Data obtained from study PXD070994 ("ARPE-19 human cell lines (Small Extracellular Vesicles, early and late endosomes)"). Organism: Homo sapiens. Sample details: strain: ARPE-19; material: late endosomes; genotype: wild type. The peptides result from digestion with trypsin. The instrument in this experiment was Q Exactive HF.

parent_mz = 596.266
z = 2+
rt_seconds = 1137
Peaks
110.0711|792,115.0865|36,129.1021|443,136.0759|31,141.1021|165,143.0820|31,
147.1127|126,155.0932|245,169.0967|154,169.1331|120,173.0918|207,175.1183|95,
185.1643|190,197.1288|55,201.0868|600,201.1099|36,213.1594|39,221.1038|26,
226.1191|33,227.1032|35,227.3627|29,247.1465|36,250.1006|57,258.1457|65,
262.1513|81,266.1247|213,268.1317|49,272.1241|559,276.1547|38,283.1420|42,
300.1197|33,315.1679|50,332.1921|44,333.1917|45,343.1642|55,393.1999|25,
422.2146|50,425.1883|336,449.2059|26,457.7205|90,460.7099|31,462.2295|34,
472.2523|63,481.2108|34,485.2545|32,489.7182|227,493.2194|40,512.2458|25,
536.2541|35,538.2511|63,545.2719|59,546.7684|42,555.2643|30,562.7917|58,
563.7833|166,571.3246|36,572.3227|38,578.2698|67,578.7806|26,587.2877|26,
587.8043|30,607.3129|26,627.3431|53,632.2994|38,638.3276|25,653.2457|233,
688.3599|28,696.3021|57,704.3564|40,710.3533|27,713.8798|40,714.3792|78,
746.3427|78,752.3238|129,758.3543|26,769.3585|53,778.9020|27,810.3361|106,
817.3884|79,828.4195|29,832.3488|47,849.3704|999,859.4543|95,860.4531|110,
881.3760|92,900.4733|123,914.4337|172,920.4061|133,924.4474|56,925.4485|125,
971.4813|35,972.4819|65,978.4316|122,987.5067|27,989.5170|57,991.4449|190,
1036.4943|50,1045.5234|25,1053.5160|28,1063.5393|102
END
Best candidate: AEAAPVC[Carbamidomethyl]C[Carbamidomethyl]SAR
Confidence: secure, 99%
Modifications: carbamidomethylation on C7 and carbamidomethylation on C8
Calculated mass: 1190.5172 Da
Share of listed intensity explained: 36%
Cleavages seen: 8 of 10
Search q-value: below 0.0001
Stretches of unproven order: A1-E2, S9-A10
Peak assignments: 173.0918 a(2), 175.1183 y(1), 201.0868 b(2), 272.1241 b(3), 315.1679 a(4), 333.1917 y(3), 343.1642 b(4), 425.1883 y(7)^2, 460.7099 y(8)^2, 493.2194 y(4), 653.2457 y(5), 752.3238 y(6), 832.3488 y(7)-NH3, 849.3704 y(7), 920.4061 y(8), 991.4449 y(9)
Likely interfering peptide: VLPANSM[Oxidation]AESR, charge 2, m/z 595.79; its peaks: 213.1594 b(2), 262.1513 y(2), 462.2295 y(4), 696.3021 y(6), 810.3361 y(7), 881.3760 y(8), 978.4316 y(9)